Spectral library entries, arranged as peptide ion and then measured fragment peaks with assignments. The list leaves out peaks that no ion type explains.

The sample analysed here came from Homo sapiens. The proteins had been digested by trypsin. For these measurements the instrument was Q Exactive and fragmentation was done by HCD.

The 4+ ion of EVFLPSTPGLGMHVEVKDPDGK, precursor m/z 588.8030
416.214;100 (y4)
120.081;90 (Imm-F)
789.900;69 (y15^2)
201.123;66 (a2)
204.134;61 (y2)
229.118;44 (b2)
268.129;33 (PST-H2O internal)
376.185;32 (b3)
167.081;32 (PS-H2O internal)
358.175;26 (b3-H2O)
233.165;25 (FL-CO internal)
741.371;24 (y14^2)
129.102;22 (y1-H2O)
887.443;21 (y8)
185.092;18 (PS internal)
526.935;18 (y15^3)
398.204;15 (y4-H2O)
758.406;14 (y7)
986.511;14 (y9)
593.283;13 (PGLGMH internal)
781.398;12 (y15-NH3^2)
656.318;12 (y12^2)
659.338;12 (y6)
840.427;12 (y16^2)
157.097;12 (PS-CO internal)
531.239;11 (y5)
286.140;11 (PST internal)
883.940;10 (y17^2)
155.081;10 (PG internal)
211.107;10 (b2-H2O)
147.113;10 (y1)
1123.580;9 (y10)
831.416;8 (y16-H2O^2)
237.134;8 (HV internal)
780.900;8 (y15-H2O^2)
712.862;8 (y13^2)
261.158;7 (FL internal)
489.267;7 (b4)
319.161;7 (y3)
932.462;7 (y18^2)
Confidence: 99%

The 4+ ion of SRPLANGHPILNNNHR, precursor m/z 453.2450
183.149;100 (PL-CO internal)
696.377;100 (b7)
767.391;60 (y6)
417.223;60 (b8^2)
175.119;54 (y1)
211.144;44 (PL internal)
508.292;42 (b5-NH3)
833.435;42 (b8)
668.382;41 (a7)
312.177;37 (y2)
227.113;35 (b2-NH3)
489.268;35 (y8^2)
522.290;31 (b10^2)
750.362;29 (y6-NH3)
654.305;27 (y5)
426.220;26 (y3)
449.237;25 (p-NH3^4 M+1)
244.141;21 (b2)
465.746;21 (b9^2)
639.353;20 (b6)
540.265;19 (y4)
525.316;18 (b5)
637.278;18 (y5-NH3)
480.755;17 (y8-NH3^2)
384.197;17 (y6^2)
156.593;14 (y2^2)
448.985;13 (p-NH3^4)
167.092;12 (GH-CO internal)
880.476;12 (y7)
578.833;12 (b11^2)
863.447;10 (y7-NH3)
409.195;10 (y3-NH3)
195.088;9 (GH internal)
324.229;9 (PIL internal)
440.738;9 (y7^2)
805.439;8 (a8)
635.852;8 (b12^2)
270.635;8 (y4^2)
Confidence: 99%